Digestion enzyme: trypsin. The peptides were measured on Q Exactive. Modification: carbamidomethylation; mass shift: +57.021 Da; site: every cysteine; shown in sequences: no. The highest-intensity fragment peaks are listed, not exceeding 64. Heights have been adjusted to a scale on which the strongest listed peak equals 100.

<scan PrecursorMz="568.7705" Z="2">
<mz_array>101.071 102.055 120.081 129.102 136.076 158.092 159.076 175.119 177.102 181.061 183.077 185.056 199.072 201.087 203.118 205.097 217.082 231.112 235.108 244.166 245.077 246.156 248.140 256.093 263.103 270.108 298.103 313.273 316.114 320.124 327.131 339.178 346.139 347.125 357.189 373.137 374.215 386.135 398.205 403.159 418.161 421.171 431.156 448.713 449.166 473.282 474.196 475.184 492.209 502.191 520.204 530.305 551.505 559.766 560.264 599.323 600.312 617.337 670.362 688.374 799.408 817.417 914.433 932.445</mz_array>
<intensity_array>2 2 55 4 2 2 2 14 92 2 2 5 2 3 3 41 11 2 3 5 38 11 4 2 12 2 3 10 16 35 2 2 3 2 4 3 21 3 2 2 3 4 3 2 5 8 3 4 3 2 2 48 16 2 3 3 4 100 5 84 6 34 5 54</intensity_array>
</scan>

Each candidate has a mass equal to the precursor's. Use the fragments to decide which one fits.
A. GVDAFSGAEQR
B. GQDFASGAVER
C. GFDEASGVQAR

C = GFDEASGVQAR. Ion matches (b and y): 1 for A, 1 for B and 13 for C.

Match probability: 99%
Annotation: 617.34 = y6 | 177.10 = a2 | 688.37 = y7 | 120.08 = immonium F | 932.45 = y9 | 530.31 = y5 | 205.10 = b2 | 245.08 = DE internal | 320.12 = b3 | 817.42 = y8 | 374.22 = y3 | 316.11 = DEA internal | 175.12 = y1 | 263.10 = FD internal | 217.08 = DE-CO internal | 246.16 = y2 | 473.28 = y4 | 799.41 = y8-H2O | 914.43 = y9-H2O | 670.36 = y7-H2O | 449.17 = b4 | 357.19 = y3-NH3 | 600.31 = y6-NH3 | 421.17 = a4 | 599.32 = y6-H2O | 298.10 = DEA-H2O internal | 431.16 = b4-H2O | 492.21 = a5 | 560.26 = precursor-H2O 2+ iso1 | 235.11 = FD-CO internal | 201.09 = EA internal | 159.08 = AS internal | 520.20 = b5 | 559.77 = precursor-H2O 2+ | 101.07 = immonium Q | 183.08 = EA-H2O internal | 158.09 = y1-NH3 | 502.19 = b5-H2O | 102.06 = immonium E